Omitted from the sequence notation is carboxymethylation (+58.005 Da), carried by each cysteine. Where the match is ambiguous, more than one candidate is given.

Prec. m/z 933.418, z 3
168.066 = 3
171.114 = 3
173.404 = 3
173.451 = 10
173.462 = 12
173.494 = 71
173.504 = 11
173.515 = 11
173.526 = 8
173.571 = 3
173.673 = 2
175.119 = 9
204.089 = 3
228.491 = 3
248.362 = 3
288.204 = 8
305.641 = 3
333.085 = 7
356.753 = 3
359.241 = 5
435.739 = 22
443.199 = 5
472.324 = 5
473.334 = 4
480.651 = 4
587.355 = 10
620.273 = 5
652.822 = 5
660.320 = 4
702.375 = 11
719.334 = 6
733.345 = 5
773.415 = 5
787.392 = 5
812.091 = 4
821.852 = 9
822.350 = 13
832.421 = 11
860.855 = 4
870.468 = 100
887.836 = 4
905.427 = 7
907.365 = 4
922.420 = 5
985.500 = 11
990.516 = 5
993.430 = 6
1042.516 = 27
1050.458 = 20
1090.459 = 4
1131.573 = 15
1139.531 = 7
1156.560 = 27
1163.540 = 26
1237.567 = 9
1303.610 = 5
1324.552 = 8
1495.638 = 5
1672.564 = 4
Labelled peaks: 171.114 -> GL internal, 175.119 -> y1, 288.204 -> y2, 333.085 -> CGN internal, 359.241 -> y3, 435.739 -> y8^2+, 472.324 -> y4, 587.355 -> y5, 702.375 -> y6, 719.334 -> b8, 773.415 -> y7, 832.421 -> b9, 870.468 -> y8, 985.500 -> y9, 993.430 -> b10, 1042.516 -> y10, 1050.458 -> b11, 1139.531 -> y11-17, 1156.560 -> y11, 1163.540 -> b12, 1303.610 -> y12, 1324.552 -> b13, 1495.638 -> b15
Assignment: VPGSYSGALCGLCGNFNGDPADDLALR (confidence 99%)
Modifications: only the fixed ones
Matched intensity: 56%
Backbone bonds with an ion: 18 of 26
Neutral mass: 2797.232 Da
Order not shown by the fragments: V1-A8, G14-N15

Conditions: The sample was taken from Sus scrofa. Proteins were proteolysed with trypsin. Recorded on Orbitrap Fusion.